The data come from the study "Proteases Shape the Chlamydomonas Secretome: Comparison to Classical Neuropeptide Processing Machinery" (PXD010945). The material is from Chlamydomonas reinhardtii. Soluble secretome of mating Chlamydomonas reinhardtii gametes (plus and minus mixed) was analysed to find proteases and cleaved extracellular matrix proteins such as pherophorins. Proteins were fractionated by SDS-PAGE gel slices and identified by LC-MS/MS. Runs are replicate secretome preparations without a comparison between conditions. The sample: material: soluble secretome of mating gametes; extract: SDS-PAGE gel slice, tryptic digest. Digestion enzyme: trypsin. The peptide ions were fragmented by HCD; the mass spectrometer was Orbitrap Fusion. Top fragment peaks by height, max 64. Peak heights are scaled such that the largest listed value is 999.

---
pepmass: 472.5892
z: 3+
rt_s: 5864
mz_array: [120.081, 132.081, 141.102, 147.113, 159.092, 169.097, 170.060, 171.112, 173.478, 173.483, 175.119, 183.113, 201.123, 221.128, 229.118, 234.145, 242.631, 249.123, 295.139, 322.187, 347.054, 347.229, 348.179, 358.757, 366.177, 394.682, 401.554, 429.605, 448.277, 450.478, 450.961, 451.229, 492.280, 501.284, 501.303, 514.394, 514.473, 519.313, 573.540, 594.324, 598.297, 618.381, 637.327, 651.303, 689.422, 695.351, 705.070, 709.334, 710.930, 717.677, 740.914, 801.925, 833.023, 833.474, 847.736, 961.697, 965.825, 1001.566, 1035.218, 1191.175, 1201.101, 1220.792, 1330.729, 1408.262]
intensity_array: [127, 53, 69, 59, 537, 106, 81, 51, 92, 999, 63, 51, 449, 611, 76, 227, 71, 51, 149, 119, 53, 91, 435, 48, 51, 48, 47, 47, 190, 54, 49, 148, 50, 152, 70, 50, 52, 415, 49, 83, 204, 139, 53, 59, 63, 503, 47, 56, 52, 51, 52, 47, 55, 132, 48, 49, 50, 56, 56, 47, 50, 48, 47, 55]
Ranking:
#1 DLWPAGSAVATLSK | 99%
PTMs: none; Share of listed intensity explained: 35%; Bond coverage: 10 of 13; Precursor neutral mass: 1414.746 Da; Residues whose order the peaks leave open: D1-L2, P4-A5, G6-S7
Peak labels: 147.113 y1; 234.145 y2; 347.229 y3; 448.277 y4; 519.313 y5; 618.381 y6; 689.422 y7; 833.474 y9; 1001.566 y11; 501.284 y11^2; 594.324 y12^2; 229.118 b2; 501.303 y5-18; 492.280 y11-18^2; 709.334 b7-18; 201.123 a2; 159.092 W immonium